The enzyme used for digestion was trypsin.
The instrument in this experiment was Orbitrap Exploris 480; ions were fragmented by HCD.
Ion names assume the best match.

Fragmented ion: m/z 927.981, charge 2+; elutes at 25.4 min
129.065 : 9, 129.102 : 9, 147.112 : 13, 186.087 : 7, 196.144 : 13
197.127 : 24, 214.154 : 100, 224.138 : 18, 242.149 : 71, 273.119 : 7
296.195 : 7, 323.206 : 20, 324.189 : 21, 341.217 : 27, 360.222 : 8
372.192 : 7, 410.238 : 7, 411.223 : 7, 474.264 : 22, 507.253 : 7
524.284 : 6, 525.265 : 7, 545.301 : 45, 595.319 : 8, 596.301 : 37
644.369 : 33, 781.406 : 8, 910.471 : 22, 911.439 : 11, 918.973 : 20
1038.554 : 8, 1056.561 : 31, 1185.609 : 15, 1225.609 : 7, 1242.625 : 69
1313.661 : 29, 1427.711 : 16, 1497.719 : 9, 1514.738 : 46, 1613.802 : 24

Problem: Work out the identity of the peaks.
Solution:
y(1): 147.112
y(3): 360.222
y(4): 474.264
y(5): 545.301
y(6): 644.369
y(10): 1056.561
y(11): 1185.609
y(12): 1242.625
y(13): 1313.661
y(14): 1427.711
y(15): 1514.738
y(16): 1613.802
b(2): 242.149
b(3): 341.217
y(1)-H2O: 129.102
y(10)-H2O: 1038.554
y(12)-NH3: 1225.609
y(15)-NH3: 1497.719
b(2)-H2O: 224.138
b(3)-H2O: 323.206
b(3)-NH3: 324.189
b(4)-H2O: 410.238
b(4)-NH3: 411.223
b(5)-H2O: 524.284
b(5)-NH3: 525.265
b(6)-H2O: 595.319
b(6)-NH3: 596.301
a(2): 214.154
parent-H2O 2+: 918.973
AG internal: 129.065
NA internal: 186.087
SNA internal: 273.119

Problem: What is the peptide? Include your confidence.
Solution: {"QIVSNAGEEPSVVANNVK": "firm"}

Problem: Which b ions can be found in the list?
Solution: b2 and b3.

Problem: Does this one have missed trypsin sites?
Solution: None.

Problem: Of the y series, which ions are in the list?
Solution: y1, y3, y4, y5, y6, y10, y11, y12, y13, y14, y15 and y16.

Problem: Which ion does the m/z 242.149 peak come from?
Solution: The annotation at m/z 242.149 is b(2), which stands for the first 2 residues (QI), charge 1+.